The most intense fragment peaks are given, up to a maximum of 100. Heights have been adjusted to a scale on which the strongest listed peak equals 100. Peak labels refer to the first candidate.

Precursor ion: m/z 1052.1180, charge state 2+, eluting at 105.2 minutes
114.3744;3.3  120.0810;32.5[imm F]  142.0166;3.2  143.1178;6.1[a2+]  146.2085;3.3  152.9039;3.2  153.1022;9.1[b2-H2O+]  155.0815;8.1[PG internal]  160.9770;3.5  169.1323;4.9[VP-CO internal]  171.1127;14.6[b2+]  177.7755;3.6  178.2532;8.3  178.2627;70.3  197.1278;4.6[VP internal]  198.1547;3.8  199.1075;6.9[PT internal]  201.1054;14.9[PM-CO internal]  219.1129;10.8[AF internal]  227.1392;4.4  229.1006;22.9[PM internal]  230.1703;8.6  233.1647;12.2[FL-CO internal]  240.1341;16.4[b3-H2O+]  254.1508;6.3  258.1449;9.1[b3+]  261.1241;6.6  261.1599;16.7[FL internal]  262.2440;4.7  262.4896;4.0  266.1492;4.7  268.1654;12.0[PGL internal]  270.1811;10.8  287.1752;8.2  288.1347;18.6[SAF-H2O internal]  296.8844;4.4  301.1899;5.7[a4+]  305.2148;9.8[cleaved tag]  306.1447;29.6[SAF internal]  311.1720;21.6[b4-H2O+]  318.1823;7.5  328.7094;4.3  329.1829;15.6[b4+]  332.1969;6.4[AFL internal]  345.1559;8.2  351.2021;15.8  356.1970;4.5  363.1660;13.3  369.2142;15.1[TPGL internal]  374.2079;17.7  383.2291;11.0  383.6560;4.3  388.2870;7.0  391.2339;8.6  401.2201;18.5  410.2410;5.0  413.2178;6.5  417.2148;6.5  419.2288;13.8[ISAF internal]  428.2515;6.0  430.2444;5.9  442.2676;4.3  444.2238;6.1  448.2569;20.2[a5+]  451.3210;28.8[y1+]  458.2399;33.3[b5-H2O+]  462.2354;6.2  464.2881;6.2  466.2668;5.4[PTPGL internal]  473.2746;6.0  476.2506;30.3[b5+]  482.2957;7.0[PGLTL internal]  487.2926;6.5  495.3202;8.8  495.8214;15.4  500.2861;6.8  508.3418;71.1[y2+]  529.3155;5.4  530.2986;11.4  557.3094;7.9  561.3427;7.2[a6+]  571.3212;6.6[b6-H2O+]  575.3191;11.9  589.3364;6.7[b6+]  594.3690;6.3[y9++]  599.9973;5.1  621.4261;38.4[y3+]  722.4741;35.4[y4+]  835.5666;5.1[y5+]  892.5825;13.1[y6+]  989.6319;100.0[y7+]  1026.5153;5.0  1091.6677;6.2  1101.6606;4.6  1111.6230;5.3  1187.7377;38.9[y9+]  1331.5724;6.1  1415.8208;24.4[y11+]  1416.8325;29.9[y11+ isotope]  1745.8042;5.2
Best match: GISAFLVPMPTPGLTLGK[+304.2071]
P(correct): 0.99
PTMs: a TMTpro tag on K18 | Elemental formula: C92[13C]7H164N20[15N]2O25S | Bond coverage: 14 of 17 | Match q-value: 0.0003 | Organism: Mus musculus | Neutral mass: 2102.221 Da | Order taken from the database: G1-I2, P8-M9, P10-T11

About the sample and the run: The sample derives from Mus musculus. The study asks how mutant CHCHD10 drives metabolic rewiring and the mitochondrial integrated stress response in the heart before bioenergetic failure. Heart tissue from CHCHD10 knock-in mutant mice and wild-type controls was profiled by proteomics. Sample details: material: heart. The digesting enzyme was trypsin. The spectra come from Orbitrap Fusion Lumos, and fragmentation was by HCD.